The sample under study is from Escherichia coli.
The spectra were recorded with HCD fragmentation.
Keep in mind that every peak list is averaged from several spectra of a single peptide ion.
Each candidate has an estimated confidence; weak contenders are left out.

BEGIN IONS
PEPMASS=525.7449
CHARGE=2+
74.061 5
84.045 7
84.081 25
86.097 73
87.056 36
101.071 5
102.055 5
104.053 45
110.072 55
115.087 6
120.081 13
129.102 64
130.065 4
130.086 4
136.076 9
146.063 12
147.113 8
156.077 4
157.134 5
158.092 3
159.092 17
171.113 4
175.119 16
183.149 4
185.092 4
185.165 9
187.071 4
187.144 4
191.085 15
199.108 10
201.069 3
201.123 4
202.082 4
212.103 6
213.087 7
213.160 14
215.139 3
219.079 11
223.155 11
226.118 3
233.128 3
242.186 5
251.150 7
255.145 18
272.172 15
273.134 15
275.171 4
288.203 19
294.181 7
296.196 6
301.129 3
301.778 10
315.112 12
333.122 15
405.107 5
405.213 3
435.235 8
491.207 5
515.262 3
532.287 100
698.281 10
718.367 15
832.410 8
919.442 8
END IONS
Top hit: MSNWPYPR (confidence 99%)
Modifications: none | Bond coverage: 7 of 7 | From protein: Glycerophosphodiester phosphodiesterase, cytoplasmic (ugpQ, P10908) | Protein positions: 1-8 | Order not fixed by the main ion series: none
Explained peaks:
175.119 y1
272.172 y2
435.235 y3
532.287 y4
718.367 y5
832.410 y6
919.442 y7
219.079 b2
333.122 b3
158.092 y1-NH3
255.145 y2-NH3
515.262 y4-NH3
201.069 b2-H2O
315.112 b3-H2O
191.085 a2
87.056 Imm-N
104.053 Imm-M
136.076 Imm-Y
159.092 Imm-W